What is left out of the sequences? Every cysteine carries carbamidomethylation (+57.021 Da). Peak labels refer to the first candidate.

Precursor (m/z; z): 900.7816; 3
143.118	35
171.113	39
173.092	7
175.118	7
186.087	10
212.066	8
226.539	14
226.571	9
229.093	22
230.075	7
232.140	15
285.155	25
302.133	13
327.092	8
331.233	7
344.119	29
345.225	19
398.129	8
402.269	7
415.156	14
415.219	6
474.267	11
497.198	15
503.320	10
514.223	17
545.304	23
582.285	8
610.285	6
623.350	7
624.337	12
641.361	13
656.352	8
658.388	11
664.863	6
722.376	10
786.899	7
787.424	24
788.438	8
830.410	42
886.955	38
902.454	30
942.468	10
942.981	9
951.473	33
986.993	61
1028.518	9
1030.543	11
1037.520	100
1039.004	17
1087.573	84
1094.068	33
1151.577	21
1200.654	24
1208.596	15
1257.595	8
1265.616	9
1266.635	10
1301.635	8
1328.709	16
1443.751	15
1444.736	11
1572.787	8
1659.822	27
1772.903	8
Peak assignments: 143.118 is a2 | 171.113 is b2 | 173.092 is int(TA) | 175.118 is y1 | 186.087 is int(AN) | 229.093 is int(NN) | 230.075 is int(ND) | 232.140 is y2 | 285.155 is b3 | 302.133 is int(TAE) | 344.119 is int(NND) | 345.225 is y3 | 415.156 is int(ANND) | 415.219 is int(LTAE) | 474.267 is y4 | 497.198 is b5-NH3 | 514.223 is b5 | 545.304 is y5 | 610.285 is b6-NH3 | 641.361 is y6-NH3 | 656.352 is y12-NH3 2+ | 658.388 is y6 | 664.863 is y12 2+ | 722.376 is y13 2+ | 786.899 is y14 2+ | 787.424 is y7 | 830.410 is y15 2+ | 886.955 is y16 2+ | 902.454 is y8 | 942.468 is y17-H2O 2+ | 951.473 is y17 2+ | 986.993 is y18 2+ | 1028.518 is y19-H2O 2+ | 1030.543 is y9 | 1037.520 is y19 2+ | 1087.573 is y10 | 1094.068 is y20 2+ | 1151.577 is y21 2+ | 1200.654 is y11 | 1208.596 is y22 2+ | 1257.595 is b12 | 1265.616 is y23 2+ | 1328.709 is y12 | 1443.751 is y13 | 1572.787 is y14 | 1659.822 is y15 | 1772.903 is y16
Top candidate: VANNDLTAEISEDQIGKDEIAELGR
Confidence: possible
Also possible: VANNDLTAEISEDQLGKDEIAELGR, possible
The I/L forms fit the peaks equally well.
Precursor neutral mass: 2699.323 Da

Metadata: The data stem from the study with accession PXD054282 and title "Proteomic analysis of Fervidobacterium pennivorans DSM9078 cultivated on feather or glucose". Sample source (organism): Fervidobacterium pennivorans DSM 9078. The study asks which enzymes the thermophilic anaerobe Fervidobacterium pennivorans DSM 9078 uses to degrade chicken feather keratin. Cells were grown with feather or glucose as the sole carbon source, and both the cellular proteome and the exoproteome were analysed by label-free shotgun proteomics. Conditions of this sample: strain: DSM 9078; genome: CP003260. Digested with trypsin. Spectra from Orbitrap Exploris 480.